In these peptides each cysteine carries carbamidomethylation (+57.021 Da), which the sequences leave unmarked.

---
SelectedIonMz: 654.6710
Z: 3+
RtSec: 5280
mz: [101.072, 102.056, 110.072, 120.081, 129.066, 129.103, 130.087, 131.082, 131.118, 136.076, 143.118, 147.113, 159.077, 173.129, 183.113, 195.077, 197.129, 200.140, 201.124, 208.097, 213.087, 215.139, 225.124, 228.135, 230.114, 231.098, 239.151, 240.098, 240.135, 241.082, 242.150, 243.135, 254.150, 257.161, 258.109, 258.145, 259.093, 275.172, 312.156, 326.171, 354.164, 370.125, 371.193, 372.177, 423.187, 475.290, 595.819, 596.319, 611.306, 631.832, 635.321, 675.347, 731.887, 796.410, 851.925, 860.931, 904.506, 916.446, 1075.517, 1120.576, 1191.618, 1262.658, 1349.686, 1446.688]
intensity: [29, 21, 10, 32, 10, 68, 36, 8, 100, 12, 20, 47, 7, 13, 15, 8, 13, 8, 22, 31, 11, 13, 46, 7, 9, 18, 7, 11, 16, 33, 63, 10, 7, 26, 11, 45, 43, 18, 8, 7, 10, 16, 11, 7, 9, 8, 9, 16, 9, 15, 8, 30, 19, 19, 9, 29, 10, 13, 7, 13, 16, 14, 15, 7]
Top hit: LQEELSAATDRICSLQK
Conf.: 99%
Modifications: only the fixed ones | Elemental formula: C81H140N24O30S | Mass error: +1.2 ppm | Matched intensity: 69% | Backbone bonds with an ion: 12 of 16 | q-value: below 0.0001 | Protein: RUN and FYVE domain-containing protein 1 (Rufy1, Q8BIJ7) | Protein's organism: Mus musculus | Neutral mass: 1960.991 Da | Residues whose order the peaks leave open: L1-Q2, T9-D10, R11-I12, S14-L15
Ion assignments: 101.072: Q immonium, 102.056: E immonium, 129.103: y1-H2O, 130.087: y1-NH3, 131.082: int. SA-CO, 147.113: y1, 159.077: int. SA, 173.129: int. LS-CO, 183.113: int. LS-H2O, 201.124: int. LS, 215.139: int. EL-CO, 225.124: b2-NH3, 230.114: int. SAA, 231.098: int. EE-CO, 240.098: int. QE-H2O, 241.082: int. EE-H2O, 242.150: b2, 243.135: int. EL, 257.161: y2-H2O, 258.109: int. QE, 258.145: y2-NH3, 259.093: int. EE, 275.172: y2, 354.164: b3-NH3, 371.193: b3, 372.177: int. EEL, 475.290: y4, 631.832: y11²⁺, 635.321: y5, 675.347: y12²⁺, 731.887: y13²⁺, 796.410: y14²⁺, 851.925: y15-H2O²⁺, 860.931: y15²⁺, 904.506: y7, 916.446: y16-NH3²⁺, 1120.576: y9, 1191.618: y10, 1262.658: y11, 1349.686: y12

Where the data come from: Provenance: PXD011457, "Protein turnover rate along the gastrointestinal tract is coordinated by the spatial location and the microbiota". The sample comes from Mus musculus. Sample conditions: fraction: SAX fraction pH 11. The digest was prepared with trypsin. The experiment used HCD for fragmentation.